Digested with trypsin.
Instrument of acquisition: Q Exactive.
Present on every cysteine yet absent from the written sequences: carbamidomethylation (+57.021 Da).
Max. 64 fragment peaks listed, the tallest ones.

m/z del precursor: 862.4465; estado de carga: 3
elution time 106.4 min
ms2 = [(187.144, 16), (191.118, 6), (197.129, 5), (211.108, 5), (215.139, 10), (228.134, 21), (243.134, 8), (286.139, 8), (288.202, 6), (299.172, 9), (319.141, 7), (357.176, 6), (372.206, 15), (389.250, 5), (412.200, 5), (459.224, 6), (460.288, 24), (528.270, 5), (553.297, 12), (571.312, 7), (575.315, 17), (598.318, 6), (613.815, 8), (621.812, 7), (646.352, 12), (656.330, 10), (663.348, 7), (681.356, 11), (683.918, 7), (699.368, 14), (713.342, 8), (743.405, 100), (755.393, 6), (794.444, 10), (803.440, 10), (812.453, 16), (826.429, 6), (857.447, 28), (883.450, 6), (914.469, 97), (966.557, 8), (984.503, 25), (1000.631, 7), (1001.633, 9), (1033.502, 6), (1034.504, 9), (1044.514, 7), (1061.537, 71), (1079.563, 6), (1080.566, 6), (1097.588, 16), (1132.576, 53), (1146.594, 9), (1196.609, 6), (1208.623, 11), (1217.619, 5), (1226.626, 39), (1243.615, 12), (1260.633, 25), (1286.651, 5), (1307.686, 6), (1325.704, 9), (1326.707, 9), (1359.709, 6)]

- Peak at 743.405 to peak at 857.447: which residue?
  Subtraction gives 114.042, which matches the residue mass of asparagine (N) (114.043).

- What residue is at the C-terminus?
  Arginine (R).

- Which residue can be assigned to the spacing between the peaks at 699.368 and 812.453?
  Observed difference: 113.085. Matching residue: leucine or isoleucine (L/I). Residue mass: 113.084.

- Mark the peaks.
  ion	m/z
y2+ +LR	288.202
y3+ +T	389.250
y4+ +A	460.288
y5+ +D	575.315
y6+ +A	646.352
y7+ +P	743.405
y7++	372.206
y8+ +N	857.447
y9+ +G	914.469
y10+ +F	1061.537
y11+ +A	1132.576
y12+ +Q	1260.633
y13+ +V	1359.709
b2+ +TL	215.139
b6+	571.312
b7+ +Q	699.368
b8+ +L	812.453
b10+ +GD	984.503
b11+ +I	1097.588
b12+ +E	1226.626
b13+ +V	1325.704
y10-NH3+	1044.514
y12-NH3+	1243.615
y12-H2O++	621.812
b2-H2O+	197.129
b6-H2O+	553.297
b7-H2O+	681.356
b8-H2O+	794.444
b11-NH3+	1080.566
b12-H2O+	1208.623
b13-H2O+	1307.686
a2+	187.144
VQ internal	228.134
IE internal	243.134
LGD internal	286.139
GLQ internal	299.172
FGN internal	319.141
EVQ internal	357.176
b13+ 13C	1326.707

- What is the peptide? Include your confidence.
  TLGEGLQLGDIEVQAFGNPADATLR
Chance of being right: 99%
Competing matches: -